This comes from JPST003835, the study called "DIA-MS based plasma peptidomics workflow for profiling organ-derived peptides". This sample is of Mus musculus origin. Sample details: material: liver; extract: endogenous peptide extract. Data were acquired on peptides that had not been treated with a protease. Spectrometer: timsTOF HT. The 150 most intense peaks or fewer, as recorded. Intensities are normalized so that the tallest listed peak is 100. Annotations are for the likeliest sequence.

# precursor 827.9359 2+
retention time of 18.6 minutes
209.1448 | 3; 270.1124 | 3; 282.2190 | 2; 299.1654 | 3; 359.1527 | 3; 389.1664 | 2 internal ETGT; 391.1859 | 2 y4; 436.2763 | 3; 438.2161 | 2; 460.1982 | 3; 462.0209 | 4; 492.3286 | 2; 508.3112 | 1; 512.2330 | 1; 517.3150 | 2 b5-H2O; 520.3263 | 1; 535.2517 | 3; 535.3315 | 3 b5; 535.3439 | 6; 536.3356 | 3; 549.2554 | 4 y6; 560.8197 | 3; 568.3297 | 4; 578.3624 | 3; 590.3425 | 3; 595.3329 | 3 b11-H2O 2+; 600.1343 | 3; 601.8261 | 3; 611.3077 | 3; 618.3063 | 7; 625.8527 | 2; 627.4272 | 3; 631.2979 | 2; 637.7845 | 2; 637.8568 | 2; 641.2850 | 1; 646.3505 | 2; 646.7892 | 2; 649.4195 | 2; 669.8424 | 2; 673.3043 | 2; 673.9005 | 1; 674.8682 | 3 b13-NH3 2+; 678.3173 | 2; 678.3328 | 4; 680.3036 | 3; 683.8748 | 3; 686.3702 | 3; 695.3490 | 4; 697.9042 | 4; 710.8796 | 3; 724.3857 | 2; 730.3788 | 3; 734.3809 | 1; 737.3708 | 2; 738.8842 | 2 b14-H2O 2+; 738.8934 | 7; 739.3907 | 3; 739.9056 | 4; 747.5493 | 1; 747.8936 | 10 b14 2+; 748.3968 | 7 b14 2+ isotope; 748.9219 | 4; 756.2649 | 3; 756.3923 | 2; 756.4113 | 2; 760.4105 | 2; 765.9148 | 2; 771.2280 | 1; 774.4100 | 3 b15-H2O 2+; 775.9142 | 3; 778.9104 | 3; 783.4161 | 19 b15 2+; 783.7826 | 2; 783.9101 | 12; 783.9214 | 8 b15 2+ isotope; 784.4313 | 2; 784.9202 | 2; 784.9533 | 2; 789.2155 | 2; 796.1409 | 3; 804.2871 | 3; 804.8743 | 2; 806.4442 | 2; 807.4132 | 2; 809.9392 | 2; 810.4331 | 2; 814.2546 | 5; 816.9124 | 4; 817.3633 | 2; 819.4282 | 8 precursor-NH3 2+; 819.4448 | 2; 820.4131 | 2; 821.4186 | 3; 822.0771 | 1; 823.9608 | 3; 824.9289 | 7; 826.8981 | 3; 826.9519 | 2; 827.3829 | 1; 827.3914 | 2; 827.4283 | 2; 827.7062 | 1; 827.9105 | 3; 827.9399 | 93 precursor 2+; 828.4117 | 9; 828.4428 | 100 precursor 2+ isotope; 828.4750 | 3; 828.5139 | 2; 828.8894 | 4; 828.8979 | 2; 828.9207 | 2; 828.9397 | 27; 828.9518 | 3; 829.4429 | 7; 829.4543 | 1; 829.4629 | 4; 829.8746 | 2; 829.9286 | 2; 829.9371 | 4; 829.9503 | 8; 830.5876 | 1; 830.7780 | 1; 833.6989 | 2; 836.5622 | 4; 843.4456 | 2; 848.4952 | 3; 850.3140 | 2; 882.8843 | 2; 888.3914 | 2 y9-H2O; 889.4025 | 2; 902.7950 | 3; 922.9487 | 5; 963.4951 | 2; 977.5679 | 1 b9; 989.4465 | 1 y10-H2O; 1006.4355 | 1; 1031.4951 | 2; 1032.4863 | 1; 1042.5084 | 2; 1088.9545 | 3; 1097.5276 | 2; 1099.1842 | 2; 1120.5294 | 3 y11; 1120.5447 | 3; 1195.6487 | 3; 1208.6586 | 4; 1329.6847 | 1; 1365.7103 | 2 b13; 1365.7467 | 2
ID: VHKAVLTIDETGTEAA
Posterior probability: 0.90
Close rivals: n/a
Mods: none
Elemental formula: C71H119N19O26
Monoisotopic mass: 1653.8574 Da
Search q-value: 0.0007